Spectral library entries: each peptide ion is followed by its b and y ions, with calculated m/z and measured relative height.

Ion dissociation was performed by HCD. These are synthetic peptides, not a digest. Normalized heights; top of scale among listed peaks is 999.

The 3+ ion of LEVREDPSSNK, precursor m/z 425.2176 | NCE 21
243.134   190 b2
266.640   90 y5++
348.188   20 y3
371.690   130 b6++
435.220   40 y4
466.725   50 y8++
507.249   40 b9++
516.259   999 y9++
532.273   240 y5
580.781   699 y10++
742.373   60 b6

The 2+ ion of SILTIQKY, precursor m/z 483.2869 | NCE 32
182.081   410 y1
201.123   999 b2
310.176   909 y2
314.207   120 b3
415.255   90 b4
438.235   240 y3
551.319   280 y4
652.366   639 y5
765.451   789 y6

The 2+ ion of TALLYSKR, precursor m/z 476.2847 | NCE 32
173.092   579 b2
175.119   230 y1
277.158   50 y4++
286.176   310 b3
303.214   40 y2
333.700   110 y5++
390.246   410 y3
399.260   30 b4
425.761   80 y7++
553.309   999 y4
649.356   30 b6
666.393   909 y5
779.477   609 y6
850.515   80 y7

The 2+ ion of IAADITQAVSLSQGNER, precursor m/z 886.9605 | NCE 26
175.119   60 y1
185.128   90 b2
256.166   50 b3
304.162   20 y2
371.193   320 b4
418.204   50 y3
475.226   170 y4
484.277   160 b5
585.324   80 b6
603.284   150 y5
690.317   569 y6
713.383   130 b7
784.420   200 b8
794.900   40 y15++
803.401   230 y7
883.488   220 b9
890.433   999 y8
970.520   20 b10
989.501   509 y9
1060.538   470 y10
1083.604   20 b11
1170.636   20 b12
1188.597   270 y11
1289.644   450 y12
1402.729   60 y13
1517.755   20 y14

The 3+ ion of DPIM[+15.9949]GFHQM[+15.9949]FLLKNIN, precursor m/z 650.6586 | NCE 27
133.061   709 y1
213.087   350 b2
246.145   110 y2
326.171   300 b3
471.711   80 b8++
473.206   210 b4
488.283   140 y4
545.228   120 b9++
601.367   140 y5
618.762   100 b10++
637.340   210 y10++
675.305   60 b11++
710.874   60 y11++
714.451   70 y6
731.846   150 b12++
739.385   460 y12++
812.902   999 y13++
852.915   160 b14++
869.444   400 y14++
909.458   180 b15++

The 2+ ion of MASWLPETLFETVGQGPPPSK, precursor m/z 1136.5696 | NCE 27
203.085   30 b2
290.117   70 b3
331.198   20 y3
428.250   50 y4
476.196   120 b4
525.303   130 y5
582.325   200 y6
589.280   190 b5
686.333   10 b6
710.383   30 y7
767.405   210 y8
842.433   280 y16++
866.473   60 y9
898.975   90 y17++
916.423   20 b8
967.521   120 y10
1029.507   10 b9
1096.563   120 y11
1176.576   20 b10
1243.632   240 y12
1356.716   100 y13
1457.763   70 y14
1586.806   40 y15
1683.859   999 y16
1796.943   70 y17

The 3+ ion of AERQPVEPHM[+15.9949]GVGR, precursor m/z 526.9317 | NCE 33
175.119   50 y1
201.087   20 b2
232.140   30 y2
243.127   40 b4++
291.653   110 b5++
331.209   20 y3
336.666   200 y6++
341.188   60 b6++
357.188   70 b3
385.192   669 y7++
388.230   270 y4
405.709   80 b7++
449.714   20 y8++
454.235   80 b8++
485.247   220 b4
522.765   200 b9++
535.266   260 y5
547.774   30 y10++
596.282   30 b10++
624.793   10 b11++
672.325   100 y6
674.327   10 b12++
681.368   200 b6
702.838   20 b13++
769.377   150 y7
810.410   999 b7
898.420   30 y8
907.463   60 b8

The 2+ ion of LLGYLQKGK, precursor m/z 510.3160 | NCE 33
147.113   60 y1
204.134   100 y2
227.175   200 b2
284.197   80 b3
332.229   160 y3
368.721   30 y6++
397.232   120 y7++
447.260   30 b4
453.774   220 y8++
460.288   110 y4
573.372   200 y5
736.435   90 y6
793.457   999 y7
906.541   170 y8

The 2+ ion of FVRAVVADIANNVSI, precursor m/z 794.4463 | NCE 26
132.102   20 y1
219.134   180 y2
318.202   40 y3
403.245   30 b3
429.745   50 b8++
432.245   30 y4
474.282   10 b4
486.287   140 b9++
521.806   160 b10++
546.288   30 y5
573.351   100 b5
578.827   190 b11++
617.325   40 y6
635.849   999 b12++
671.378   70 y13++
672.419   160 b6
685.383   769 b13++
728.899   100 b14++
730.409   10 y7
743.456   100 b7
858.483   200 b8
971.567   230 b9
1042.604   220 b10
1156.647   100 b11
1270.690   120 b12
1341.749   20 y13
1369.759   80 b13

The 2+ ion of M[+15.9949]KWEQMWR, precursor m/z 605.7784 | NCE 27
175.119   120 y1
276.138   340 b2
361.198   80 y2
375.174   180 y5++
462.217   140 b3
492.239   110 y3
532.261   80 y7++
591.260   60 b4
620.297   210 y4
719.318   40 b5
749.340   450 y5
850.359   20 b6
935.419   999 y6
1036.438   20 b7
1063.514   80 y7

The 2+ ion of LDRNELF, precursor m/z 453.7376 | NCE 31
166.086   440 y1
229.118   10 b2
250.135   10 b4++
279.170   30 y2
314.656   70 b5++
339.682   10 y5++
385.219   50 b3
499.262   90 b4
628.305   999 b5
678.357   30 y5
741.389   250 b6
793.384   90 y6

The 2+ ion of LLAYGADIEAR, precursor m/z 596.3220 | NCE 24
175.119   20 y1
227.175   999 b2
246.156   60 y2
298.213   569 b3
375.199   50 y3
447.719   130 y8++
461.276   70 b4
483.238   170 y9++
488.283   80 y4
518.297   20 b5
539.780   90 y10++
589.334   20 b6
603.310   130 y5
674.347   120 y6
704.361   10 b7
731.368   699 y7
894.432   500 y8
965.469   869 y9
1078.553   40 y10

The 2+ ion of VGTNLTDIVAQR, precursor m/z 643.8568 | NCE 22
157.097   50 b2
175.119   110 y1
258.145   100 b3
303.178   130 y2
372.188   130 b4
374.215   470 y3
458.267   30 y8++
473.283   380 y4
485.272   360 b5
515.288   60 y9++
565.812   220 y10++
586.367   180 y5
594.323   100 y11++
701.394   420 y6
802.442   999 y7
814.430   80 b8
913.499   80 b9
915.526   190 y8
984.536   30 b10
1029.569   110 y9
1112.595   30 b11
1130.616   20 y10
1187.638   40 y11

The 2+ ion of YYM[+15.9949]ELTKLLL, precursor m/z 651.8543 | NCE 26
132.102   230 y1
245.186   440 y2
327.134   170 b2
473.223   160 b7++
474.169   190 b3
486.365   160 y4
488.791   260 y8++
529.765   430 b8++
570.323   150 y9++
586.307   230 b9++
587.413   240 y5
603.212   150 b4
700.497   190 y6
716.296   190 b5
817.344   280 b6
829.539   300 y7
945.439   340 b7
976.575   569 y8
1058.523   999 b8
1139.638   70 y9
1171.607   280 b9